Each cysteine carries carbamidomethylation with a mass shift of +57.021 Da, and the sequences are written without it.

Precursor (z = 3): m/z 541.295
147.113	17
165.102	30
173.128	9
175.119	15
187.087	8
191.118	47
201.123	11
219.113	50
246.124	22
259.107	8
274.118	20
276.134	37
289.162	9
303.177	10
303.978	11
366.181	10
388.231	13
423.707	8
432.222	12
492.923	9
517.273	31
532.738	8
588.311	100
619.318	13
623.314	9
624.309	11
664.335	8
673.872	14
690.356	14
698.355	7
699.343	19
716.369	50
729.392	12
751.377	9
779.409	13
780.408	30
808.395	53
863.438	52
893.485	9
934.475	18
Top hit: FQDIEQTHLIHIK (possible)
Observed mass: 1620.863 Da
Peak assignments: 147.113 y1 | 673.872 y11^2 | 276.134 b2 | 259.107 b2-NH3 | 729.392 b12-H2O^2
Further peaks fit a co-eluting peptide: FAFQAEVNR [z=2] - 175.119 y1 | 219.113 b2 | 289.162 y2 | 366.181 b3 | 388.231 y3 | 517.273 y4 | 588.311 y5 | 716.369 y6 | 863.438 y7 | 934.475 y8

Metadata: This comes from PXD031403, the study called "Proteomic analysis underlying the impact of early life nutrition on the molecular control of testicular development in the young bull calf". Species sampled: Bos taurus. The sample: material: testes parenchyma. Digestion of the proteins employed trypsin. The mass spectrometer used was Q Exactive, with HCD as the fragmentation method.